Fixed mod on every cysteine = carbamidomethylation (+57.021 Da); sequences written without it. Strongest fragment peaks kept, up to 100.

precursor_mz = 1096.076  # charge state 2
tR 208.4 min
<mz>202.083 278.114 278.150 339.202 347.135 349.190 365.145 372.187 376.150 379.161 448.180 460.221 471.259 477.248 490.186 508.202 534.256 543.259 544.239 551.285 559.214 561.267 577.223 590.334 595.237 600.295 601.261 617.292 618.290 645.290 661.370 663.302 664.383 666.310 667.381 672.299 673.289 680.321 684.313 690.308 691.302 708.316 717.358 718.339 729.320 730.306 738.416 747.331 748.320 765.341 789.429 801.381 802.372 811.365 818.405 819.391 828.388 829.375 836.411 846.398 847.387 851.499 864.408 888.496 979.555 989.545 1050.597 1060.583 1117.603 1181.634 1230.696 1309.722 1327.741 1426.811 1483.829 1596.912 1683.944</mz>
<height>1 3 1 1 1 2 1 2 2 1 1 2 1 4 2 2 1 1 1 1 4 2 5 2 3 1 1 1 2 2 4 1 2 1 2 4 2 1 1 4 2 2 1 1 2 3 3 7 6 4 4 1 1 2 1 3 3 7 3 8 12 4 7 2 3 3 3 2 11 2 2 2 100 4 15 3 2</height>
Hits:
  ETYNSLGVPIGATVQAIQAMK - 99%
Chemical formula: C96H159N25O31S | Explained intensity: 75% | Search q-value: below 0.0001 | Order taken from the database: E1-N4, M20-K21
Fragment assignments: {"1327.741": "y13", "1483.829": "y15", "847.387": "b8-NH3", "1117.603": "y11", "846.398": "b8-H2O", "747.331": "b7-H2O", "864.408": "b8", "748.320": "b7-NH3", "577.223": "b5-H2O", "789.429": "y7", "477.248": "y4", "1426.811": "y14", "765.341": "b7", "690.308": "b6-H2O", "661.370": "y6", "989.545": "y9", "278.114": "int(YN)", "595.237": "b5", "1596.912": "y16", "836.411": "a8", "590.334": "y5", "349.190": "y3", "1309.722": "y13-H2O", "376.150": "b3-H2O", "460.221": "y4-NH3", "508.202": "b4", "1060.583": "y10", "708.316": "b6", "1683.944": "y17", "888.496": "y8", "1230.696": "y12", "372.187": "int(NSLG)", "379.161": "int(TYN)", "278.150": "y2", "365.145": "int(YNS)", "202.083": "int(NS)", "339.202": "int(PIGA)", "347.135": "int(YNS-H2O)", "680.321": "a6"}

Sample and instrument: Recorded for this sample: organism: Synechococcus; treatment: cyanophage infection. Protein digestion was performed with trypsin. Fragmentation by HCD; spectra measured on Q Exactive.